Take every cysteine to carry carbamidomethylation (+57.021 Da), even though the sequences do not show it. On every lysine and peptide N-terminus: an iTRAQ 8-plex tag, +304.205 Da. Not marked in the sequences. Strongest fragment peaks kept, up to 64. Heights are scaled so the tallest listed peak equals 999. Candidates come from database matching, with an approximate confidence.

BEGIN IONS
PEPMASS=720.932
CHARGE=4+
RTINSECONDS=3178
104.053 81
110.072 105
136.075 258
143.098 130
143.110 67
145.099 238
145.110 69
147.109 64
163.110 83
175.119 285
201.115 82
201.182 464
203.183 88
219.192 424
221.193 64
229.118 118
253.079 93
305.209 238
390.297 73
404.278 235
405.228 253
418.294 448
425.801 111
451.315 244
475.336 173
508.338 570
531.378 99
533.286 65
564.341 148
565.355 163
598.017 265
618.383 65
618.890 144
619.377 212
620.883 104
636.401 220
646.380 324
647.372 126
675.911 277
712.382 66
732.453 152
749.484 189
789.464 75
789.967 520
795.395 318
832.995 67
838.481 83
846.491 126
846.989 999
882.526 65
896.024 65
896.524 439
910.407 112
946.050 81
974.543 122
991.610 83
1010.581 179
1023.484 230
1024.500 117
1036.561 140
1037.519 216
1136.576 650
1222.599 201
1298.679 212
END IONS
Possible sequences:
- KIVTANNLDNVVEIIQGK [probable]
Modified residues: only the fixed ones | Molecular formula: C107[13C]21H222N33[15N]3O37 | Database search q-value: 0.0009 | Species: Penaeus vannamei
Ions assigned: b2^2+ = 425.801, y1 = 451.315, b3^2+ = 475.336, y2 = 508.338, y3-H2O = 618.383, y3-NH3 = 619.377, y3 = 636.401, y4-NH3 = 732.453, y4 = 749.484, b9^2+ = 789.464, b10^2+ = 846.491, b11^2+ = 896.024, y6 = 991.610
Probably co-isolated: LLDQFDMVR, 2+, precursor 720.89. Ions: y1 = 175.119, y3 = 405.228, b2 = 531.378, y7 = 910.407, y8 = 1023.484, b6 = 1036.561

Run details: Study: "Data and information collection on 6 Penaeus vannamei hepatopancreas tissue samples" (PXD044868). The sample is from Penaeus vannamei. Experimental condition: material: hepatopancreas; treatment: white spot syndrome virus infection; time: 12 h post infection. The proteins were cleaved with trypsin. Instrument used: Q Exactive HF.